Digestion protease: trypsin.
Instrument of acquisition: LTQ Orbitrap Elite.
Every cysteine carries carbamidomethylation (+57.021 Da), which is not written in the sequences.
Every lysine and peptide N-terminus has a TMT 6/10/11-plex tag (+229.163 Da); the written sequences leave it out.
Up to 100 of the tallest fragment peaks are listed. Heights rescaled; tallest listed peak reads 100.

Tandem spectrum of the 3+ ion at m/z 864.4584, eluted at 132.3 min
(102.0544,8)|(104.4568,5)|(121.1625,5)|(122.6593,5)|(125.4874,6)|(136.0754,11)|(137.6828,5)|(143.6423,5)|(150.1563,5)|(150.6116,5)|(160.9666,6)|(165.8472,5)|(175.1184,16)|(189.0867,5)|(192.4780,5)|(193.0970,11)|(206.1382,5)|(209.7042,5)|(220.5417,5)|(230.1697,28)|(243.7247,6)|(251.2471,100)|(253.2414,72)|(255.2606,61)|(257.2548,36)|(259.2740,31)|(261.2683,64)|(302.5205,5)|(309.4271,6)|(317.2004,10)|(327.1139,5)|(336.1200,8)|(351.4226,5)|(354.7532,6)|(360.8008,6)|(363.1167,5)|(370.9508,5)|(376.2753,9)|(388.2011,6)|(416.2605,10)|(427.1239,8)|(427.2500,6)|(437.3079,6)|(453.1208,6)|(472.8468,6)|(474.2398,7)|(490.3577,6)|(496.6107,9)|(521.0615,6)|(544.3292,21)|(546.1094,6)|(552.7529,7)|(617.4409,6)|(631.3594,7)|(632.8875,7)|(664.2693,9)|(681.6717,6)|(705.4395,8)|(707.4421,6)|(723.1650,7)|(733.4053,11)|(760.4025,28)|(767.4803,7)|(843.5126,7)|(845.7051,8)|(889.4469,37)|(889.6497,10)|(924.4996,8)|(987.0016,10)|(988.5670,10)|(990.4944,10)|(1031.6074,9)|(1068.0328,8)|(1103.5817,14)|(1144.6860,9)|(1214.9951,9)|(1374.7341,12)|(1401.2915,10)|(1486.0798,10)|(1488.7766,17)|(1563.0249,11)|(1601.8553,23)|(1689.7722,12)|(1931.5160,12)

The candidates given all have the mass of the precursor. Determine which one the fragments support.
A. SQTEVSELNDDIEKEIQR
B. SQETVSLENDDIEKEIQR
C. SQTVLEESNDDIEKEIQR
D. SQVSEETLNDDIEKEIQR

(D)
b and y ions with a match: 11 for A, 9 for B, 9 for C and 15 for D.

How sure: almost certain
Identified fragments:
102.0544 E immonium
175.1184 y1
230.1697 cleaved tag
317.2004 b1
416.2605 y3
427.2500 b2-H2O
544.3292 b3
631.3594 b4
760.4025 b5
889.4469 b6
990.4944 b7
1031.6074 y6
1103.5817 b8
1144.6860 y7
1374.7341 y9
1488.7766 y10
1601.8553 y11
1689.7722 b13